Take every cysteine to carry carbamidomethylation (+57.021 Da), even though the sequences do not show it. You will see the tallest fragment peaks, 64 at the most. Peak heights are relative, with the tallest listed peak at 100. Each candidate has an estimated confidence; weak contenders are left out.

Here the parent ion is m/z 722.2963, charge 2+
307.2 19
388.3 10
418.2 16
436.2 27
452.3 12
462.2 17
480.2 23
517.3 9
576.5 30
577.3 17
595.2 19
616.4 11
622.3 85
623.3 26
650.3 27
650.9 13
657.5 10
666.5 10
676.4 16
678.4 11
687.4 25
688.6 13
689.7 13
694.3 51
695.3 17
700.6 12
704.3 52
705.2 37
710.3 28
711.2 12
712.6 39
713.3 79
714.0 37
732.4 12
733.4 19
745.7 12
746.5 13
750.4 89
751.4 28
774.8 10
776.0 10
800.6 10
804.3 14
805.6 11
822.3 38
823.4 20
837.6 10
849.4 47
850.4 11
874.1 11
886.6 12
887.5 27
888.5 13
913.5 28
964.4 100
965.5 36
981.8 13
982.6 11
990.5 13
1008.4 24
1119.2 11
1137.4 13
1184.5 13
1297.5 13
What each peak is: 307.2 (y2), 418.2 (y3-H2O), 436.2 (y3), 452.3 (a5), 462.2 (b5-H2O), 480.2 (b5), 595.2 (b6), 622.3 (y4), 623.3 (y4 isotope), 650.3 (y10^2), 694.3 (b7), 695.3 (b7 isotope), 713.3 (parent-H2O^2), 733.4 (y5-NH3), 750.4 (y5), 751.4 (y5 isotope), 804.3 (b8-H2O), 822.3 (b8), 823.4 (b8 isotope), 849.4 (y6), 850.4 (y6 isotope), 964.4 (y7), 965.5 (y7 isotope), 990.5 (b9-H2O), 1008.4 (b9), 1137.4 (b10), 1184.5 (y9), 1297.5 (b11)
Call: GSDGYDVQWECK 99%
Elemental formula: C61H86N16O23S
Precursor mass error: +0.6 ppm
Explained intensity: 59%
Cleavages seen: 9 of 11
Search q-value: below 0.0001
Neutral mass: 1442.578 Da

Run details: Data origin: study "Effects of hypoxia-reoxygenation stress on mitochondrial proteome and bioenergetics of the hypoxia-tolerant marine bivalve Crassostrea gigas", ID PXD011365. The sample analysed here came from Magallana gigas. Sample conditions: material: gill mitochondria; extract: phosphoprotein-enriched mitochondrial proteins. Proteolysis was carried out with trypsin. MS2 resolution: low (0.5 m/z tolerance).